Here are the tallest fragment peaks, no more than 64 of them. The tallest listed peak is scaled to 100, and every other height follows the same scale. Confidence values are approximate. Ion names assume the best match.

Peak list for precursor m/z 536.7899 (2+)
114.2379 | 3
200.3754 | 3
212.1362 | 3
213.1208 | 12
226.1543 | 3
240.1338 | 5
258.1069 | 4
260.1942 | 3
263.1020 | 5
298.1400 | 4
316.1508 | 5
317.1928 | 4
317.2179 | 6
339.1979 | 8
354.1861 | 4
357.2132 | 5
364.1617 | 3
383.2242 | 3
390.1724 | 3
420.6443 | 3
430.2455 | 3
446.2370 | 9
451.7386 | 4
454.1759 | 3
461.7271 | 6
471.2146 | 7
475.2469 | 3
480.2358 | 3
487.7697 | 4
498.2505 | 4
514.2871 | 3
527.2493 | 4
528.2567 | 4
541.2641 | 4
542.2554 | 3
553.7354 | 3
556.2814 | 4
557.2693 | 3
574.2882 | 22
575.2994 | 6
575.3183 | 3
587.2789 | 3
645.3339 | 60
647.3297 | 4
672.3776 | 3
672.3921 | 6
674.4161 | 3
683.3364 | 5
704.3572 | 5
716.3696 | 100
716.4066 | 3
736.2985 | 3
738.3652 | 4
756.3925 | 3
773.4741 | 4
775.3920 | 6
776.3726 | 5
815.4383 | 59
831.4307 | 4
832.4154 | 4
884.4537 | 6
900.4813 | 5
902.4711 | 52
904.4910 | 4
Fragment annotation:
mz,ion
317.1928,y_3
446.2370,y_4
645.3339,y_6
716.3696,y_7
815.4383,y_8
902.4711,y_9
451.7386,y_9++
357.2132,b_3
756.3925,b_7
556.2814,y_5-H2O
557.2693,y_5-NH3
884.4537,y_9-H2O
240.1338,b_2-H2O
258.1069,internal QE
Call: [Carbamidomethyl]-LSVAAQEAAR [85%]; alternatively something unlisted [15%]
Modified residues: carbamidomethylation on the N-terminus
Precursor mass error: -1.9 ppm
Matched intensity: 58%
Backbone bonds with an ion: 6 of 9
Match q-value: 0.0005
From protein: Plectin (PLEC, Q15149)
Neutral mass: 1071.565 Da
Order not shown by the fragments: A5-Q6, A8-R10

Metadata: Sample organism: Homo sapiens. Sample details: strain: FreeStyle 293-F; material: cells; treatment: biotinylated GCGR antagonist; dose: 1 µM; time: 10 min. The digest was prepared with trypsin.